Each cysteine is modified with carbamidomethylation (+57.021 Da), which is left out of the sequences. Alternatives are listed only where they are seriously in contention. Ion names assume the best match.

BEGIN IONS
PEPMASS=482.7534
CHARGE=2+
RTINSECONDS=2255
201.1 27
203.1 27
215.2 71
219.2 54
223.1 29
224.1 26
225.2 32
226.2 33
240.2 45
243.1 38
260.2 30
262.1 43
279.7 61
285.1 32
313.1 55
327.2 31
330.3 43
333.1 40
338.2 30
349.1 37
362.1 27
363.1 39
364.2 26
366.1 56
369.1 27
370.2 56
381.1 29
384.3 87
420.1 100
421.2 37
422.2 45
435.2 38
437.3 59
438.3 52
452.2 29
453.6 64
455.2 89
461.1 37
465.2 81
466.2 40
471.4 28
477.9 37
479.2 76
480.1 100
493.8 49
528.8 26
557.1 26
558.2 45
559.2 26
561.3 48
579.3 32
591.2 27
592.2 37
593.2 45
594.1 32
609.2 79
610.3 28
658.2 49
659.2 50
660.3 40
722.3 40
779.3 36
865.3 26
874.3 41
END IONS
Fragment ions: 262.1 y2, 333.1 y3, 480.1 y4, 609.2 y5, 722.3 y6, 362.1 y6^2, 243.1 b2, 591.2 y5-18, 338.2 b3-18, 215.2 a2, 610.3 y5 isotope
Match: ELLEFADK (very high, 98%)
Formula: C44H69N9O15
Monoisotopic mass: 963.4913 Da
Intensity explained: 19%
Bond coverage: 5 of 7
Organism: Bacillus subtilis
Neutral mass: 963.492 Da

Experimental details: Species sampled: Bacillus subtilis subsp. subtilis NCIB 3610 = ATCC 6051 = DSM 10. Digestion protease: trypsin. Method used for fragmentation: HCD. MS2 resolution: low (0.5 m/z tolerance).